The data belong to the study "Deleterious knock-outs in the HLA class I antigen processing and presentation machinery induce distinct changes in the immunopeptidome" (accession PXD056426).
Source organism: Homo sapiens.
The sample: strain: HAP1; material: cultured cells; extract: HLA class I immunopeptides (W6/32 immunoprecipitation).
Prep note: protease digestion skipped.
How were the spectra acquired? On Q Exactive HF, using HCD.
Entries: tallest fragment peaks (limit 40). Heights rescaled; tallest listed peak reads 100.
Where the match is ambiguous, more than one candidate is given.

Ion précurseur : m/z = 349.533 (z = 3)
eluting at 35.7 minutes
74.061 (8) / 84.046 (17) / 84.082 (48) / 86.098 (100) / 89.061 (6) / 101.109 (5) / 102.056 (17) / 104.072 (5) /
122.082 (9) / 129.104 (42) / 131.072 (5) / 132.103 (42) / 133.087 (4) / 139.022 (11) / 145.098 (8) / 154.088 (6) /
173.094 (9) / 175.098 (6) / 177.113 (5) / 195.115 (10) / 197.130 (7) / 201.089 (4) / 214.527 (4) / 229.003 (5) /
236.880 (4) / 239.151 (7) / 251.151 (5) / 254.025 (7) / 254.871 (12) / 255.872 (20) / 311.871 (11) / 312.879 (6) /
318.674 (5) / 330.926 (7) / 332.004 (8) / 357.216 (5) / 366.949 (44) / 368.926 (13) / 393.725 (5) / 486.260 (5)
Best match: KIDEKTAEL
Estimated probability: 99%
Elemental formula: C45H79N11O17
Bonds covered: 4 of 8
Protein's organism: Homo sapiens
Order not shown by the fragments: K1-D3, K5-A7
What each peak is: T immonium 74.061, E-H2O immonium 84.046, K-NH3 immonium 84.082, L/I immonium 86.098, a1 101.109, E immonium 102.056, y1 132.103, b3 357.216, b7++ 393.725, b4 486.260